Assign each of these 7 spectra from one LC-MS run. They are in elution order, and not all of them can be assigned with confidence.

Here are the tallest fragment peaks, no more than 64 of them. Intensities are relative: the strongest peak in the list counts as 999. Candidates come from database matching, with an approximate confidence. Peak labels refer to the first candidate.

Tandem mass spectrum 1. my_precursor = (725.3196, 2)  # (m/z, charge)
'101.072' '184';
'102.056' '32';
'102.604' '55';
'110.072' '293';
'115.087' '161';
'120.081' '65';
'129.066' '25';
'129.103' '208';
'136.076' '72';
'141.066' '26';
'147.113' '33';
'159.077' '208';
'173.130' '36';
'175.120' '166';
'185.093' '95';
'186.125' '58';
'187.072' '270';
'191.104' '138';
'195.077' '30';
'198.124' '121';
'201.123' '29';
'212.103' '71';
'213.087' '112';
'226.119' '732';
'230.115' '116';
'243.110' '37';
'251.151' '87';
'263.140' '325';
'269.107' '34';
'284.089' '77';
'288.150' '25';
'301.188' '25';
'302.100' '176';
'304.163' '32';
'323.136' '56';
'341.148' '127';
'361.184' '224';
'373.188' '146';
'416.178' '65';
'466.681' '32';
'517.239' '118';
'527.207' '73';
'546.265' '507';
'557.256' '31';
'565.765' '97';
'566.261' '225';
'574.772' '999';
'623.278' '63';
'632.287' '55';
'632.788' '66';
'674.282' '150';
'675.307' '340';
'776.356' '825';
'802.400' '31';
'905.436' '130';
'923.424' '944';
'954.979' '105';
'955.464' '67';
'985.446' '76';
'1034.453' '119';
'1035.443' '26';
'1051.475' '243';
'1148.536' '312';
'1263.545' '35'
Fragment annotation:
imm(Q)	101.072
imm(E)	102.056
imm(F)	120.081
a2	159.077
y1	175.120
int. DP-CO	185.093
b2	187.072
int. PQ-CO	198.124
int. DP	213.087
int. PQ	226.119
int. GQG	243.110
b3-H2O	284.089
b3	302.100
y2	304.163
int. DPQ	341.148
y3	361.184
int. PQF	373.188
int. TEGQ	416.178
y9-H2O^2	517.239
b5	527.207
y5	546.265
y10-H2O^2	565.765
y10-NH3^2	566.261
y10^2	574.772
y11-H2O^2	623.278
y11^2	632.287
y11^2+i	632.788
b6	674.282
y6	675.307
y7	776.356
y8	923.424
y9-NH3	1034.453
y9	1051.475
y10	1148.536
Proposed peptide: GEDPQFTEGQGER, probability 99%
Calculated monoisotopic mass: 1448.6168 Da | Mass error: +5.4 ppm | Intensity explained: 77%

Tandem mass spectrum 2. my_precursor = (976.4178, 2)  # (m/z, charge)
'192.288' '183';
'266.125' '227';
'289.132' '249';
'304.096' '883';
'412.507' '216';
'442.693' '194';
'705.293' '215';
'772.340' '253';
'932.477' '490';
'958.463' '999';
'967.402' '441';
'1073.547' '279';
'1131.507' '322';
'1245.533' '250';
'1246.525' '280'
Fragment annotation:
b3	304.096
b6	705.293
y6	772.340
y10	1245.533
y10+i	1246.525
Proposed peptide: MGDLC(cam)KDDKDC(cam)FGNFK isolated at M+2, probability 55%

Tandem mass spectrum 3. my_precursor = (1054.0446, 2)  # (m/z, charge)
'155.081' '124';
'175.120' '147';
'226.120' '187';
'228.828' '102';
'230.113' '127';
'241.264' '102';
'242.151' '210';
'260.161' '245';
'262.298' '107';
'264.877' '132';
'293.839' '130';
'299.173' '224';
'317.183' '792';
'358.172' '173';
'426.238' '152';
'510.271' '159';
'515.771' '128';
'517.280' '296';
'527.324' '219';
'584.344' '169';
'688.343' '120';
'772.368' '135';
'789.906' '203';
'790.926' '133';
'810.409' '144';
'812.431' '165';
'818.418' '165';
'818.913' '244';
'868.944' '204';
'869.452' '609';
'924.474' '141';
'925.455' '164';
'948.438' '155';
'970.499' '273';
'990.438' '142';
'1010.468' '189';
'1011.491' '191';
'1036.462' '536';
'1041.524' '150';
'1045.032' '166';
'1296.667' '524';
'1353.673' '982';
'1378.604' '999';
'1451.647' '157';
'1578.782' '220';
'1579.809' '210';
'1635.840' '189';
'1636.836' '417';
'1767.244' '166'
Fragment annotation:
int. GP	155.081
int. PQ	226.120
int. GAT	230.113
b3	242.151
y2	260.161
b4	299.173
y3	317.183
b7-H2O	510.271
y5	527.324
y6	584.344
y17^2	789.906
b10	810.409
y8	812.431
y18^2	818.418
y18^2+i	818.913
y19^2	868.944
y9	869.452
y10	970.499
y11	1041.524
parent-NH3^2	1045.032
y14	1296.667
y15	1353.673
y17	1578.782
y18	1635.840
y18+i	1636.836
Proposed peptide: GAIGATGPQGPTGATGPMGPIGP(ox)K isolated at M+1, probability 99%
Calculated monoisotopic mass: 2105.0575 Da | Intensity explained: 59% | Taxon: Nematostella vectensis

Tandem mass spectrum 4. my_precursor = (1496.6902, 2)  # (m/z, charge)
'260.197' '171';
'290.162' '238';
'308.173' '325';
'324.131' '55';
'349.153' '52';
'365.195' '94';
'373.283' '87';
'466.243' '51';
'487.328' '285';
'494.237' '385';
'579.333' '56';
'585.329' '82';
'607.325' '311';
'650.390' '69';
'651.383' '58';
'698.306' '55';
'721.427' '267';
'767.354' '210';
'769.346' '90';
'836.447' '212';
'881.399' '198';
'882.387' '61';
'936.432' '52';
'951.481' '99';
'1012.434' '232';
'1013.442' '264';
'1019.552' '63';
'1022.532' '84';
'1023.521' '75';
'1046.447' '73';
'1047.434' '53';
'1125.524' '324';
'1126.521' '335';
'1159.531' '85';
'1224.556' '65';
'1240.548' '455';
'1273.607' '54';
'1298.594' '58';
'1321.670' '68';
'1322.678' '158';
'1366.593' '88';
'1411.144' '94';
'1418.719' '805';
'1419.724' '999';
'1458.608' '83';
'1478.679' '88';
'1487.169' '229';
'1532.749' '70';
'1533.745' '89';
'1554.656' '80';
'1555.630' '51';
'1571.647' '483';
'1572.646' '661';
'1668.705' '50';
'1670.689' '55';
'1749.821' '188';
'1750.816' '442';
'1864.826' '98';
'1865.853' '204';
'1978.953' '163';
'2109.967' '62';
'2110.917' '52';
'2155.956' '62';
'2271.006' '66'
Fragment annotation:
y2	260.197
b3-H2O	290.162
b3	308.173
int. HGE	324.131
int. AYN	349.153
b4	365.195
y3	373.283
a5	466.243
y4	487.328
b5	494.237
b6	607.325
y5	650.390
y6	721.427
b7	767.354
y7	836.447
b8	881.399
y8	951.481
b9	1012.434
b9+i	1013.442
y9	1022.532
b10	1125.524
b10+i	1126.521
b11	1240.548
y12	1321.670
y12+i	1322.678
y13	1418.719
y13+i	1419.724
y14	1532.749
y14+i	1533.745
b14	1571.647
b14+i	1572.646
b15	1668.705
y16	1749.821
y16+i	1750.816
y17	1864.826
Proposed peptide: GLHGELC(cam)NMIDGC(cam)NPPTTADDAYNLIK isolated at M+3, probability 80% / GLHGELC(cam)NMIDGC(cam)N(deam)PPTTADDAYNLIK isolated at M+2, probability 20%
Either deamidation, or the instrument picked a heavier isotope.
Taxon: Nematostella vectensis

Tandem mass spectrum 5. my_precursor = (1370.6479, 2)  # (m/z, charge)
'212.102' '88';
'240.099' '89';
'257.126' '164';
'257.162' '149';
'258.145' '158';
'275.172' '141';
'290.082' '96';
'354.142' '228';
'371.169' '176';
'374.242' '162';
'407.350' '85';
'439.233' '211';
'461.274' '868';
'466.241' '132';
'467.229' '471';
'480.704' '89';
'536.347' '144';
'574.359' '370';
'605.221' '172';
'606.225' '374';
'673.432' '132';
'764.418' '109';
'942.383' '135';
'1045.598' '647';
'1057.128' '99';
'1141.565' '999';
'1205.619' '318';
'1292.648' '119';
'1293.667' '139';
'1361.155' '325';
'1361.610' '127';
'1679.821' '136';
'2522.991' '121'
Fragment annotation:
b2-NH3	240.099
b2	257.126
y2-H2O	257.162
y2-NH3	258.145
y2	275.172
int. C(cam)E	290.082
b3-NH3	354.142
b3	371.169
y3	374.242
y4	461.274
b4-H2O	466.241
b4-NH3	467.229
y5	574.359
y6	673.432
b7-NH3	942.383
y10	1045.598
y11	1205.619
y12	1292.648
parent-NH3^2	1361.155
Proposed peptide: QQNIC(cam)EWTSDALSC(cam)PSSTVISVQK isolated at M+2, probability 90%
Calculated monoisotopic mass: 2737.2687 Da | Intensity explained: 63% | Taxon: Nematostella vectensis

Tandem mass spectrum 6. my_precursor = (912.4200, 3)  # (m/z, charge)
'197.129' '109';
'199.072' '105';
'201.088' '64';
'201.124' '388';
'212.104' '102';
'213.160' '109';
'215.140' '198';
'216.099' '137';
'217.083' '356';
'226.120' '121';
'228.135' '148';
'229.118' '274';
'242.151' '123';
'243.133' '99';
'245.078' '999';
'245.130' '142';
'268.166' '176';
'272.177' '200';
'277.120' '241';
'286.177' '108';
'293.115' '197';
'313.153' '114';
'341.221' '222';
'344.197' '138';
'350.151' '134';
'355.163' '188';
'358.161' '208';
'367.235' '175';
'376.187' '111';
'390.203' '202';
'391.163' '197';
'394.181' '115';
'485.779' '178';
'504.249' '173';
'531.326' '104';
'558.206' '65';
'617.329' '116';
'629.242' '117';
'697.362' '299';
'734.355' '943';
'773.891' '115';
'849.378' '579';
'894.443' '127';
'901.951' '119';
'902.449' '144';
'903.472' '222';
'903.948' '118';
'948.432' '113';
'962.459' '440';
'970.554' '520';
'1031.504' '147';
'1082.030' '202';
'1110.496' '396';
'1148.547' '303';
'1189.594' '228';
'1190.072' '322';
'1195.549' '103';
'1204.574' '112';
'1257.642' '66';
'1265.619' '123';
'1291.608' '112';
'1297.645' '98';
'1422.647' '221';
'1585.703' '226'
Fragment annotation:
a2	201.124
int. SGA	216.099
b2	229.118
int. PSGA	313.153
b3	376.187
y7	734.355
y8	849.378
y9	962.459
b9	1110.496
y10	1148.547
b13	1422.647
b14	1585.703
Proposed peptide: DLFAFHSEYPSGAYWIDPNMGSTK isolated at M+2, probability 90%
Calculated monoisotopic mass: 2732.2217 Da | Intensity explained: 31% | Taxon: Nematostella vectensis

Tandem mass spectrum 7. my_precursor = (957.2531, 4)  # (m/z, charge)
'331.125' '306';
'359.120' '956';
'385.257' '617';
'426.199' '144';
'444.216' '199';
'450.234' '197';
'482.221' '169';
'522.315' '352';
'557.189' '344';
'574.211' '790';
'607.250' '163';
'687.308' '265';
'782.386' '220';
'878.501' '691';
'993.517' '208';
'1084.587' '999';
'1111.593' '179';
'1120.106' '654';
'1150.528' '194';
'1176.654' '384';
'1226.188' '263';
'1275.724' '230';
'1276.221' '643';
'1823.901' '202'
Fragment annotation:
b3	331.125
int. DNE	359.120
y3	385.257
y4	522.315
b5-NH3	557.189
b5	574.211
y7	878.501
y8	993.517
y19^2	1084.587
y20-NH3^2	1111.593
y20^2	1120.106
y21^2	1176.654
y22^2	1226.188
y23^2	1275.724
y23^2+i	1276.221
Proposed peptide: SQDNEIGDGTTGVVVLAGALLEHAEQLLDWGIHPIR isolated at M+2, probability 90%
Calculated monoisotopic mass: 3822.9541 Da | Intensity explained: 81%

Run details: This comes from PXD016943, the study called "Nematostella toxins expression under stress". This sample is of Nematostella vectensis origin. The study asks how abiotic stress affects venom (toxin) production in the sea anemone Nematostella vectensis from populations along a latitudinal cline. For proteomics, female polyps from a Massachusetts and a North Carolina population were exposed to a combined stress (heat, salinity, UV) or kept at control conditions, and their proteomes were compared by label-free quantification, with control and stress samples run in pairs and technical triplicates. Three female polyps per tube frozen in liquid nitrogen, lysed in 8 M urea/400 mM ammonium bicarbonate, centrifuged, BCA assay; 10 µg protein analysed by LC-MS/MS on Q Exactive Plus, label-free quantification, technical triplicates. Sample details: material: whole polyps (3 females pooled); strain: North Carolina population; treatment: control (20 °C, normal conditions). The protease used was trypsin. Fragmentation mode: HCD.